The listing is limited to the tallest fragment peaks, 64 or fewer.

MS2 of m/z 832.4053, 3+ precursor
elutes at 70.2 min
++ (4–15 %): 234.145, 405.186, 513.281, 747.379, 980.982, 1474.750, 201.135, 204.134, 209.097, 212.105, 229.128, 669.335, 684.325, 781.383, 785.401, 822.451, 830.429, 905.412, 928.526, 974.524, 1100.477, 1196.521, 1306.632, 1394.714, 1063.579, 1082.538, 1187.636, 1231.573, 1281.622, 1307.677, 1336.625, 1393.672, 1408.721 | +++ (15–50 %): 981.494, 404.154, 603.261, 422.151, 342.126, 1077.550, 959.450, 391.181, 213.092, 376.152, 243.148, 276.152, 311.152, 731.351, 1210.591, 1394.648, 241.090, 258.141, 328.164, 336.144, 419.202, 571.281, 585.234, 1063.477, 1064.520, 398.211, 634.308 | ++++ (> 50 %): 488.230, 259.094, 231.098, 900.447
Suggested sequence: EEYLPATQGLGMFVEVKDPDEK
Chance of being right: 0.99
Could also be: n/a
Modified residues: none
Formula: C111H171N25O38S
Precursor error: +0.1 ppm
Bond coverage: 12 of 21
Observed mass: 2494.194 Da
Order not fixed by the main ion series: P5-L10, M12-V14, E21-K22
Interpreted peaks:
* 488.230 = y4
* 259.094 = b2
* 231.098 = a2
* 603.261 = y5
* 422.151 = b3
* 342.126 = internal PDE
* 959.450 = y8
* 391.181 = y3
* 276.152 = y2
* 731.351 = y6
* 258.141 = y2-H2O
* 980.982 = y18^2
* 830.429 = y7
* 1336.625 = y11
* 1393.672 = y12

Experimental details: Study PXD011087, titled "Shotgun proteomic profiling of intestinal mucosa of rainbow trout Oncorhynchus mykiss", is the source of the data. Species sampled: Oncorhynchus mykiss. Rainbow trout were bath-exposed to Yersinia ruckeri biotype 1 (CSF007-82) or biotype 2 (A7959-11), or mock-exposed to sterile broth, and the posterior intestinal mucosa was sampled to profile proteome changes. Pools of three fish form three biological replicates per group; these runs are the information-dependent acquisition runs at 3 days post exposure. Recorded for this sample: material: posterior intestinal mucosa; treatment: Yersinia ruckeri biotype 2 (A7959-11) bath exposure; time: 3 days post exposure; extract: FASP tryptic digest. Protein digestion was performed with trypsin. Tandem mass spectra were obtained on TripleTOF 5600.